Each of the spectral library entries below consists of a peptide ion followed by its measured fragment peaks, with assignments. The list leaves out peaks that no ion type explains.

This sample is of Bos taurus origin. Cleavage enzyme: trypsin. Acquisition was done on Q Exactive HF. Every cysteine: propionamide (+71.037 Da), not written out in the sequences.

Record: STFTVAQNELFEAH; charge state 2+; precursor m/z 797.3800
120.081	999	imm(F)
156.077	325	y1
171.077	181	b2-H2O
173.129	149	int(TV-CO)
189.086	190	b2
201.124	143	int(TV)
221.129	253	int(TF-CO)
227.114	147	y2
231.113	267	int(TF-H2O)
249.123	225	int(TF)
318.145	354	b3-H2O
356.154	182	y3
419.193	486	b4-H2O
437.202	241	b4
503.223	213	y4
518.262	231	b5-H2O
745.357	145	y6
859.395	306	y7
970.425	295	y8-NH3
1058.487	580	y9
1157.551	176	y10
Posterior probability: 99%